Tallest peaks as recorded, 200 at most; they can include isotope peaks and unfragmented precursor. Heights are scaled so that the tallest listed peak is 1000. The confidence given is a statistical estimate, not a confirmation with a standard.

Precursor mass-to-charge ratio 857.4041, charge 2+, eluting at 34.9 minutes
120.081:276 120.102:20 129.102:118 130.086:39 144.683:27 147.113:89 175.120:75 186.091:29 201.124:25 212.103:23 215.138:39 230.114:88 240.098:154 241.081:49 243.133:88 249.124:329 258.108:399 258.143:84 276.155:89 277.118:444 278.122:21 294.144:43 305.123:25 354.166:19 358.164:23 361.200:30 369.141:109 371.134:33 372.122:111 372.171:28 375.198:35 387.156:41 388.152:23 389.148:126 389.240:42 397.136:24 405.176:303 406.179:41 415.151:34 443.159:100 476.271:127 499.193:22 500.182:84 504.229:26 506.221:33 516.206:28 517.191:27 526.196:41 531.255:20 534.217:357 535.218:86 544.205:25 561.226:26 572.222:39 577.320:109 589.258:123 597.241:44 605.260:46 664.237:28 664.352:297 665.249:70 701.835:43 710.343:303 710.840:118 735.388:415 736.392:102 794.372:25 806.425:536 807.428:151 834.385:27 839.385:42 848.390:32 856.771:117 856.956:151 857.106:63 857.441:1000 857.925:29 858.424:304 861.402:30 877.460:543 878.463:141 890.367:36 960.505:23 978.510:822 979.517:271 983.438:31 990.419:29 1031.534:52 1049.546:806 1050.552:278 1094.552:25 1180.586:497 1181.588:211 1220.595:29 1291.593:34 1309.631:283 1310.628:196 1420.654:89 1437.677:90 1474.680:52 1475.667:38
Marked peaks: y1 +K 147.11 | y2 +E 276.16 | y3 +L 389.24 | y4 +S 476.27 | y5 +T 577.32 | y6 +S 664.35 | y7 +A 735.39 | y8 +A 806.43 | y9 +A 877.46 | y10 +T 978.51 | y11 +A 1049.55 | y12 +M 1180.59 | y13 +E 1309.63 | y14 +Q 1437.68 | b2 +FE 277.12 | b3 +Q 405.18 | b4 +E 534.22 | y1-18 129.10 | y1-17 130.09 | y2-18 258.14 | y10-18 960.51 | y11-18 1031.53 | y14-18(2+) 710.34 | b3-17 388.15 | b4-18 516.21 | b4-17 517.19 | b8-18 890.37 | a2 249.12 | a4 506.22 | precursor-18(2+) 848.39 | internal SL 201.12 | internal AAS-18 212.10 | internal LE-28 215.14 | internal AAS 230.11 | internal EQ-18 240.10 | internal LE 243.13 | internal EQ 258.11 | internal QEM 389.15 | immonium F 120.08 | b2 13C 278.12 | b3 13C 406.18 | b4 13C 535.22 | y14-18(2+) 13C 710.84 | y7 13C 736.39 | y8 13C 807.43 | y9 13C 878.46 | y10 13C 979.52 | y11 13C 1050.55 | y12 13C 1181.59 | y13 13C 1310.63
Possible sequences:
1. FEQEMATAAASTSLEK	99%
Modifications: none; Precursor error: +0.5 ppm; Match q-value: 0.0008; Source protein: Actin (PSYICH_LOCUS1990, A0A9P0G364); Taxon: Psylliodes chrysocephalus; Measured neutral mass: 1712.794 Da

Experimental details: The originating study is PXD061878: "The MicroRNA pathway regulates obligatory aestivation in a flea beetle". This one is from Psylliodes chrysocephalus. Sample details: material: whole body, adult females (pool of 4). The protease here was trypsin. The measurements used Q Exactive as the mass spectrometer and HCD for fragmentation.